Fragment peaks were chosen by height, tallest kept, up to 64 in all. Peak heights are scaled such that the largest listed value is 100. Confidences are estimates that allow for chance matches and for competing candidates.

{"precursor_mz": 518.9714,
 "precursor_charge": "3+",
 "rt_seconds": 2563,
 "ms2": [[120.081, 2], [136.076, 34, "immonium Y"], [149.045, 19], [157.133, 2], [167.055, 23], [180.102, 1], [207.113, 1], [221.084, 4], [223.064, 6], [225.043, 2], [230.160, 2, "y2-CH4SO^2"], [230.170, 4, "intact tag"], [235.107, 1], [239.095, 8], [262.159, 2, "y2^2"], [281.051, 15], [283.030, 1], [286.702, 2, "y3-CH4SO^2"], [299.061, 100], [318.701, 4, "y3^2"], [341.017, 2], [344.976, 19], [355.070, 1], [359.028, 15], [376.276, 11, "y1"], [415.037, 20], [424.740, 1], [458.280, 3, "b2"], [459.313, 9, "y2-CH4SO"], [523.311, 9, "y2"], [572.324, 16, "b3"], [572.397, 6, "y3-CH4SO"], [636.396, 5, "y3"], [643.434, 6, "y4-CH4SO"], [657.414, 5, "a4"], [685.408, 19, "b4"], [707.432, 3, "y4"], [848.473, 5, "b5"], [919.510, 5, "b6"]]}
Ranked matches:
1. [+229.1629]-LDNIYALM[+15.9949]K[+229.1629]: 0.99
Calculated monoisotopic mass: 1553.8893 Da
Precursor mass error: +2.0 ppm
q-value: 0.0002
Protein match: Hydrogenase iron-sulfur subunit (DQK91_16365, A0A6P1ZGL7)
Residues the ladder does not order: L1-D2

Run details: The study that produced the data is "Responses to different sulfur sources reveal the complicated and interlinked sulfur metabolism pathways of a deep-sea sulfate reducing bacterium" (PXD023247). The origin of the sample is Oceanidesulfovibrio marinus. The sample: run type: fraction series; strain: CS1; material: cells. Peptides were produced with trypsin as the protease. The instrument was Q Exactive Plus, and the fragmentation method was HCD.